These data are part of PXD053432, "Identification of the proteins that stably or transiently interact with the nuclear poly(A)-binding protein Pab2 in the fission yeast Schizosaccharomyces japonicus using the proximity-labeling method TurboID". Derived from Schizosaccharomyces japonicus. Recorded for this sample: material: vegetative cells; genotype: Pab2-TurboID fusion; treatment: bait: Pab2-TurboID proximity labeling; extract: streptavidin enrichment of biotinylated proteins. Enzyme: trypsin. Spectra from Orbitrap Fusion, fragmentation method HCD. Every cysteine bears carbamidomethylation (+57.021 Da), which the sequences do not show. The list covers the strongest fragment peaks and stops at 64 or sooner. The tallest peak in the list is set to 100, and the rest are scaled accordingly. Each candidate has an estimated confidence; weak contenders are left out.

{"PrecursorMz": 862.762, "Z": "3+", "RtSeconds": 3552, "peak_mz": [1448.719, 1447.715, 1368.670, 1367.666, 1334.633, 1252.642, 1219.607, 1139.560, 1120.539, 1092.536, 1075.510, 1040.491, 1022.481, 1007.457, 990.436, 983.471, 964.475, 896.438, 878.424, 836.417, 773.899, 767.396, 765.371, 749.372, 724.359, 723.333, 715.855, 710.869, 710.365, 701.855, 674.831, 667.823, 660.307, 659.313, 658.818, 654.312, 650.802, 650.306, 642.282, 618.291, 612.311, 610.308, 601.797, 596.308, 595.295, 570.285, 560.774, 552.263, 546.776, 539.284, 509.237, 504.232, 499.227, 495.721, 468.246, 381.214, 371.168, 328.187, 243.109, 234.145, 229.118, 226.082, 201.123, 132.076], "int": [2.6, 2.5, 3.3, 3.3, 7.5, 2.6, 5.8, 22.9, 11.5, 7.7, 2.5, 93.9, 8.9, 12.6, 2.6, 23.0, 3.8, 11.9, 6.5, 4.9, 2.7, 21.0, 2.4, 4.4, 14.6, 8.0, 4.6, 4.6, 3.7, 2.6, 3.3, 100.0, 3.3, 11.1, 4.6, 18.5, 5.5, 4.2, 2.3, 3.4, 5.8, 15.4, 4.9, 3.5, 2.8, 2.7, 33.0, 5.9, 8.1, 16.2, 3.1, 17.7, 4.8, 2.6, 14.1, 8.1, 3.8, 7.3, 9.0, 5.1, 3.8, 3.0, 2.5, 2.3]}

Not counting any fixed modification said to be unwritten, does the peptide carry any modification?
No reportable modification.

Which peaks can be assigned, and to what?
201.123,DL-CO internal
226.082,b2-NH3
229.118,DL internal
234.145,y2
243.109,b2
328.187,LVD internal
371.168,b3
381.214,y3
468.246,y4
495.721,b8-NH3++
499.227,b4
504.232,b8++
509.237,IHEE internal
539.284,y5
552.263,b9-NH3++
560.774,b9++
570.285,y11++
601.797,b10-NH3++
610.308,b10++
612.311,b5
654.312,y6
658.818,b11-H2O++
659.313,b11-NH3++
667.823,b11++
715.855,b12-NH3++
724.359,b12++
749.372,b6
767.396,y7
773.899,b13++
896.438,y8
983.471,y9
990.436,b8-NH3
1007.457,b8
1022.481,y10-H2O
1040.491,y10
1120.539,b9
1139.560,y11
1219.607,b10
1252.642,y12
1334.633,b11
1367.666,y13
1368.670,y13 iso1
1447.715,b12
1448.719,y14-H2O

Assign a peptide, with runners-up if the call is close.
NQQQIHEELVDLVGSELDASFSK [near certain, 99%]

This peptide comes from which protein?
Poly(A) binding protein Nab2 (nab2, B6K495), residues 47 to 69.

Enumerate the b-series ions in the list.
b2, b3, b4, b5, b6, b8, b9, b10, b11, b12 and b13.